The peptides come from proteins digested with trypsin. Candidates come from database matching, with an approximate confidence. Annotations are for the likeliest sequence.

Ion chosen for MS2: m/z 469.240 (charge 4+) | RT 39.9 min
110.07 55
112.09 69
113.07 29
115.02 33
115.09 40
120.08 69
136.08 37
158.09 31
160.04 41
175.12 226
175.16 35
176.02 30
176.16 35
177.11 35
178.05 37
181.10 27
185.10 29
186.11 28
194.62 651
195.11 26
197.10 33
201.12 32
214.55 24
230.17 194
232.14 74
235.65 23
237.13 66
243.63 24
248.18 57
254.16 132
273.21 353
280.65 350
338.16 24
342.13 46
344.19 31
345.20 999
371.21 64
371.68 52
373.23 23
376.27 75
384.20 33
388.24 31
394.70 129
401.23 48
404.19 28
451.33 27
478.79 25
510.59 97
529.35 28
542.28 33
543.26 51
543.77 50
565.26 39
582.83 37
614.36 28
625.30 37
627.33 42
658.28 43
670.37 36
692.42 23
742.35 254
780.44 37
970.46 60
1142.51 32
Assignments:
m/z 112.09: imm. R-17
m/z 120.08: imm. F
m/z 158.09: y1-17
m/z 175.12: y1
m/z 186.11: y3-17^2
m/z 194.62: y3^2
m/z 230.17: intact tag
m/z 243.63: y4-17^2
m/z 254.16: int(PR)
m/z 280.65: y5^2
m/z 338.16: y6^2
m/z 342.13: int(PED)
m/z 345.20: b1
m/z 371.21: y3-17
m/z 388.24: y3
m/z 394.70: y7^2
m/z 401.23: int(PRF)
m/z 510.59: y13^3
m/z 542.28: y5-18
m/z 543.26: y5-17
m/z 543.77: b7^2
m/z 565.26: y10^2
m/z 627.33: int(PRFPE)
m/z 658.28: y6-17
m/z 742.35: int(PRFPED)
First choice: [+229.1629]-DPRFPEDLDGDGRR
Reliability: very high
PTMs: a TMT 6/10/11-plex tag on the N-terminus | Formula: C76[13C]4H125N24[15N]O27 | Share of listed intensity explained: 68% | Bonds covered: 7 of 13 | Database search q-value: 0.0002